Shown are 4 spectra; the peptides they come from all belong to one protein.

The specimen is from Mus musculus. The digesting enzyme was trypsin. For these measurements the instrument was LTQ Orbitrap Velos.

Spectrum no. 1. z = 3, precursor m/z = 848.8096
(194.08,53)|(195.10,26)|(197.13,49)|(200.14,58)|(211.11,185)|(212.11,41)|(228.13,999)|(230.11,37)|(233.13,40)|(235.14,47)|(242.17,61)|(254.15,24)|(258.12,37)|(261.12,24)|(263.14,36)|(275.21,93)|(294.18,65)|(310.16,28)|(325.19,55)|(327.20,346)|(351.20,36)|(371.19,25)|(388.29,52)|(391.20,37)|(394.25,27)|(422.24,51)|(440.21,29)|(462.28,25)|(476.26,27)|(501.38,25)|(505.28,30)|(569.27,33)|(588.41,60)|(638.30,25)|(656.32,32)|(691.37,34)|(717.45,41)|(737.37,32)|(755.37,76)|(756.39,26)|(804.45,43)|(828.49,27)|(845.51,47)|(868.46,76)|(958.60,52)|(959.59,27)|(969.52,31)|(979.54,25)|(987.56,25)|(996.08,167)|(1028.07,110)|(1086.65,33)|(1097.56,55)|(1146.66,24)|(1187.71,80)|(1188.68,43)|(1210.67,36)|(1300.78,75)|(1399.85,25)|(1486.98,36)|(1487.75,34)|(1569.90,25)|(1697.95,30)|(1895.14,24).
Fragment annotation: 275.21 = y2, 388.29 = y3, 501.38 = y4, 588.41 = y5, 717.45 = y6, 845.51 = y7, 958.60 = y8, 1086.65 = y9, 1187.71 = y10, 1300.78 = y11, 1399.85 = y12, 1028.07 = y19++, 228.13 = b2, 828.49 = y7-NH3, 996.08 = y19-CH4SO++, 211.11 = b2-NH3, 200.14 = a2, 230.11 = TQ internal, 235.14 = VY-CO internal, 254.15 = PVG internal, 263.14 = VY internal, 325.19 = PVGA internal, 351.20 = PPVG internal, 371.19 = LQE internal, 422.24 = PPVGA internal, 569.27 = PPVGAM[Oxidation] internal
Top hit: VQVYPPVGAM[Oxidation]SVLTQLQESLLKK
ID confidence: 0.99

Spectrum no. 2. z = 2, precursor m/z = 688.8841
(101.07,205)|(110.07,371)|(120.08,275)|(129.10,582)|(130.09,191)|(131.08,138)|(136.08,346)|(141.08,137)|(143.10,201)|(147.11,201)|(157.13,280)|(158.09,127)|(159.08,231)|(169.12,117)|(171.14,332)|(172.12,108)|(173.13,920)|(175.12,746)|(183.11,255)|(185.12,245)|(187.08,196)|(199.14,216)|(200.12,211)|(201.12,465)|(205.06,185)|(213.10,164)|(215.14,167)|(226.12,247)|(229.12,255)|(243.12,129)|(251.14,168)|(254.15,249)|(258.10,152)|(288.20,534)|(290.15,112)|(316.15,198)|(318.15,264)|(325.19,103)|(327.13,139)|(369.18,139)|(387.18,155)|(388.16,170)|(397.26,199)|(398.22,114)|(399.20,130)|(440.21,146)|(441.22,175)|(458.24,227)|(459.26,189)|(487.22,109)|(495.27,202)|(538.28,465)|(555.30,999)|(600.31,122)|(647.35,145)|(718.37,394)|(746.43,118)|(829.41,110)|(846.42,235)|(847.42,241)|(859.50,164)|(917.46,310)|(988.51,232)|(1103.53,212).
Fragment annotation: 147.11 = y1, 397.26 = y3, 647.35 = y5, 746.43 = y6, 859.50 = y7, 201.12 = b2, 130.09 = y1-NH3, 183.11 = b2-H2O, 173.13 = a2, 318.15 = M[Oxidation]GI internal, 388.16 = SYH internal, 110.07 = H immonium, 136.08 = Y immonium
Top hit: TVM[Oxidation]GILVSYHIK
ID confidence: 0.99
Another precursor seems to contribute: ASLDAAQYPPWR [z=2] - 175.12 = y1, 555.30 = y4, 718.37 = y5, 846.42 = y6, 917.46 = y7, 988.51 = y8, 1103.53 = y9

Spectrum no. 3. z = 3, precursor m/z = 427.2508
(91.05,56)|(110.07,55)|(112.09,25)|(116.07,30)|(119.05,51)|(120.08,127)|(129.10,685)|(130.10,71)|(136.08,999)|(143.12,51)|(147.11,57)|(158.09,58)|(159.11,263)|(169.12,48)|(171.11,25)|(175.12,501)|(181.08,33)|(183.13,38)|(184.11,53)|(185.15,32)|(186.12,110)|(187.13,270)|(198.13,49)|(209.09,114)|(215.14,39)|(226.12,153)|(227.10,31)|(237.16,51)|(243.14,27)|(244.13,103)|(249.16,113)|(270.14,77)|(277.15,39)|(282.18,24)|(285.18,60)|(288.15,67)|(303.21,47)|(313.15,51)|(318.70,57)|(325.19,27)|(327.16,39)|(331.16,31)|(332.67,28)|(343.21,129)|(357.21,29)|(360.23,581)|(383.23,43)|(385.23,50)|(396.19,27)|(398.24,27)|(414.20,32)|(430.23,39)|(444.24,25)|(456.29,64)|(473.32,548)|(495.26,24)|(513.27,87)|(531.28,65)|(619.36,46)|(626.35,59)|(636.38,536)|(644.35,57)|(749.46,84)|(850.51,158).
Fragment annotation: 175.12 = y1, 303.21 = y2, 360.23 = y3, 473.32 = y4, 237.16 = y4++, 636.38 = y5, 318.70 = y5++, 749.46 = y6, 850.51 = y7, 244.13 = b2, 331.16 = b3, 430.23 = b4, 531.28 = b5, 644.35 = b6, 158.09 = y1-NH3, 343.21 = y3-NH3, 456.29 = y4-NH3, 619.36 = y5-NH3, 226.12 = b2-H2O, 227.10 = b2-NH3, 313.15 = b3-H2O, 513.27 = b5-H2O, 626.35 = b6-H2O, 143.12 = LG-CO internal, 171.11 = LG internal, 186.12 = GK internal, 215.14 = TI internal, 249.16 = IY-CO internal, 277.15 = IY internal, 112.09 = R-NH3 immonium, 136.08 = Y immonium
Top hit: DKSVTIYLGKR
ID confidence: 0.95

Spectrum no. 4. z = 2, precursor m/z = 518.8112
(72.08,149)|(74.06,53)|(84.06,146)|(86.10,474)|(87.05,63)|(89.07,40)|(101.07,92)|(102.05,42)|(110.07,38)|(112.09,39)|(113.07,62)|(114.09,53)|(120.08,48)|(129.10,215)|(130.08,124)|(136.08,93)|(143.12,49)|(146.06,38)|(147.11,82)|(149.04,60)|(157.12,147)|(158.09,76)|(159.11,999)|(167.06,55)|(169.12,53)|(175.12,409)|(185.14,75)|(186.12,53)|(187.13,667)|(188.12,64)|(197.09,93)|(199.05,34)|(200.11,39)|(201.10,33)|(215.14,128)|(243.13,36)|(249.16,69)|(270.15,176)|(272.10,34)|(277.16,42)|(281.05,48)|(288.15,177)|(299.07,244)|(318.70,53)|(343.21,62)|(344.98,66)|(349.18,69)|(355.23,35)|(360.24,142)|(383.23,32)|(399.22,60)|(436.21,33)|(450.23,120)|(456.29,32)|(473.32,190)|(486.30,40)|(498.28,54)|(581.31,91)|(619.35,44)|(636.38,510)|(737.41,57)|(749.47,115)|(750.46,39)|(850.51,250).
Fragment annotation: 175.12 = y1, 360.24 = y3, 473.32 = y4, 636.38 = y5, 318.70 = y5++, 749.47 = y6, 850.51 = y7, 288.15 = b3, 343.21 = y3-NH3, 456.29 = y4-NH3, 270.15 = b3-H2O, 383.23 = b4-H2O, 159.11 = a2, 186.12 = GK internal, 215.14 = TI internal, 72.08 = V immonium, 74.06 = T immonium, 86.10 = L/I immonium, 112.09 = R-NH3 immonium, 136.08 = Y immonium
Top hit: SVTIYLGKR
ID confidence: 0.99

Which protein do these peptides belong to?
S-arrestin (Sag, P20443).

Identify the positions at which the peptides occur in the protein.
DKSVTIYLGKR (20-30), SVTIYLGKR (22-30), VQVYPPVGAMSVLTQLQESLLKK (89-111), TVMGILVSYHIK (320-331).

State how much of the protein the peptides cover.
Out of 403 residues, 46; that is 11%.